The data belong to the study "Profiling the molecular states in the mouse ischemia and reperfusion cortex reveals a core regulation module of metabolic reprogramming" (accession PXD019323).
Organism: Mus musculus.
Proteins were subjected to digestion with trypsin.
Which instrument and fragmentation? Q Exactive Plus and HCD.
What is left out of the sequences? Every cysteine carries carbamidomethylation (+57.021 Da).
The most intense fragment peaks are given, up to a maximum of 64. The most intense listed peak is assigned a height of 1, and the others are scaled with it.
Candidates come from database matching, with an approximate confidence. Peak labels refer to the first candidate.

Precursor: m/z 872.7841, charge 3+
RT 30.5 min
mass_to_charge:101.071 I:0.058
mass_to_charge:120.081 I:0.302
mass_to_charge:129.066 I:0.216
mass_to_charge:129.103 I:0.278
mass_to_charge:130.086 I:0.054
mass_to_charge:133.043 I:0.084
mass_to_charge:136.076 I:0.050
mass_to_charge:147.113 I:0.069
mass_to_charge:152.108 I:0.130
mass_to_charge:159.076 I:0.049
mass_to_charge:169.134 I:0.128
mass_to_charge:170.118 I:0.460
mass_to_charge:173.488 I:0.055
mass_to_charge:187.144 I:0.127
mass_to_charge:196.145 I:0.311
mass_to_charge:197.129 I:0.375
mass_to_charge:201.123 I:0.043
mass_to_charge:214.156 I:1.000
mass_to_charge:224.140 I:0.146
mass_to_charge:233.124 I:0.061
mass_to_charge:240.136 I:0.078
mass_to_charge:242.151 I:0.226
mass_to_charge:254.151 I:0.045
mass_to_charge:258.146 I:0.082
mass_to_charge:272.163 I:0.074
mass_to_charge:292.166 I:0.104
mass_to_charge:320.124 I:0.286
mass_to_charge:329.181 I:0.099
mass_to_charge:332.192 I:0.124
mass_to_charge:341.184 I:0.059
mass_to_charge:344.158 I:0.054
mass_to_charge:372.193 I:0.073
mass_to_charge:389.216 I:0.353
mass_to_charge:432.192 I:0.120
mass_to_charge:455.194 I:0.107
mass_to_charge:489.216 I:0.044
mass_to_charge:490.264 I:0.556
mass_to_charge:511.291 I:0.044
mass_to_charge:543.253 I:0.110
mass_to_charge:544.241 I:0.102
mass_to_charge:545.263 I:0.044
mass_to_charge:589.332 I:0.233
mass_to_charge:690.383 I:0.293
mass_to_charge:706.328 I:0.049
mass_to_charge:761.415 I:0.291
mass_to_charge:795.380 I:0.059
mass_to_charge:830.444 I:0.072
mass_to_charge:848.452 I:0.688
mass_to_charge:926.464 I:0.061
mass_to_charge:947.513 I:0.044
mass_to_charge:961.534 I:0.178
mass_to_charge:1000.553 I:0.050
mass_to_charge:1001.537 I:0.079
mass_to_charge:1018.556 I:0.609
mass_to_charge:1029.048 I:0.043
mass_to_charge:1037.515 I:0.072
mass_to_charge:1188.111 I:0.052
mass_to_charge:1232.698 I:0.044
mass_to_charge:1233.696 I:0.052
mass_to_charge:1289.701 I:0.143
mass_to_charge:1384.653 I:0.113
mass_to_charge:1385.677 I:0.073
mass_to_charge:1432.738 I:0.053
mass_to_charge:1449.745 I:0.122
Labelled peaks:
mz,ion
101.071,a1
120.081,imm. F
129.103,y1-H2O
130.086,y1-NH3
133.043,imm. C(cam)
136.076,imm. Y
147.113,y1
159.076,internal SA
201.123,internal LS
214.156,a2
224.140,b2-H2O
242.151,b2
258.146,y2-NH3
272.163,internal GK(hib)
292.166,internal YK
320.124,internal FGD
329.181,internal GK(hib)G
332.192,y3
344.158,internal TGGQ
372.193,b3-NH3
389.216,b3
432.192,internal CGK(hib)
489.216,internal CGK(hib)G
490.264,y5
543.253,b5-H2O
544.241,b5-NH3
589.332,y6
690.383,y7
706.328,b6-H2O
761.415,y8
830.444,y9-H2O
848.452,y9
961.534,y10
1000.553,y11-H2O
1001.537,y11-NH3
1018.556,y11
1188.111,y22++
1232.698,y12
1233.696,y12 13C
1289.701,y13
1384.653,b12
1432.738,y14-NH3
1449.745,y14
Sequence: QIFGDYKTTICGK(hib)GLSATVTGGQK
Probability: 0.90
PTMs: hydroxyisobutyrylation on K13; Elemental formula: C114H186N30O38S; Theoretical neutral mass: 2615.3265 Da; Backbone bonds with an ion: 14 of 23; Protein match: Myelin proteolipid protein (Plp1, P60202); Organism: Mus musculus